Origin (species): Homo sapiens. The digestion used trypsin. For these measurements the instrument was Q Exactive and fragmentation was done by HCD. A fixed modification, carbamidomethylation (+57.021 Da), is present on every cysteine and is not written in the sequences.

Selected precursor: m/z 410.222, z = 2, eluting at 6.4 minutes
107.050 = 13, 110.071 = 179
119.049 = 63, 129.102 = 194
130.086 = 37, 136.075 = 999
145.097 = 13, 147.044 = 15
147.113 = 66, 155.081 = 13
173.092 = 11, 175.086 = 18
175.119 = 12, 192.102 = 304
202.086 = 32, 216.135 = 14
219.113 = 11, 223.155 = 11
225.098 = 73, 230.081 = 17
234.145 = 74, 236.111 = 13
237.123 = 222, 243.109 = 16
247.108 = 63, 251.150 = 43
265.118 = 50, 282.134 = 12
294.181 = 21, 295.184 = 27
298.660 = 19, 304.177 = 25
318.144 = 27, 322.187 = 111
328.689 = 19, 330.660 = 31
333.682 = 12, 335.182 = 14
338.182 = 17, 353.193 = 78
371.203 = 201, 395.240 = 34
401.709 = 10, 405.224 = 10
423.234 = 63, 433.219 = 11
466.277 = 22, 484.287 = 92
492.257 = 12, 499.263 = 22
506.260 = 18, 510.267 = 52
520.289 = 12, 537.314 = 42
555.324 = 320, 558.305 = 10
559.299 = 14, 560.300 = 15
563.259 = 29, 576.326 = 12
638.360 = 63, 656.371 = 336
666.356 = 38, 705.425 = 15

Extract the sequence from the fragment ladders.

The precursor's neutral mass is 818.429 Da, given m/z 410.222 and charge 2+.

y-ion ladder, read starting at the C-terminus, from H2O plus a proton (19.018):
y1 147.113: +128.095 = K
y2 234.145: +87.032 = S
y3 371.203: +137.058 = H
y4 484.287: +113.084 = L/I
y5 555.324: +71.037 = A
y6 656.371: +101.047 = T
Last y -> MH+ (whole peptide): 163.07 = Y

The match is YTALHSK (calculated mass 818.429 Da). Note that the steps do not separate L from I.

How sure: almost certain, 99%
Fragment assignments: 147.11: y_1; 234.15: y_2; 371.20: y_3; 484.29: y_4; 555.32: y_5; 656.37: y_6; 328.69: y_6^2; 265.12: b_2; 129.10: y_1-H2O; 130.09: y_1-NH3; 216.14: y_2-H2O; 353.19: y_3-H2O; 466.28: y_4-H2O; 537.31: y_5-H2O; 638.36: y_6-H2O; 247.11: b_2-H2O; 318.14: b_3-H2O; 237.12: a_2; 401.71: precursor-NH3^2; 145.10: int TA-CO; 155.08: int TA-H2O; 173.09: int TA; 223.16: int LH-CO; 225.10: int HS; 251.15: int LH; 322.19: int ALH; 338.18: int LHS; 423.23: int TALH; 110.07: imm H; 136.08: imm Y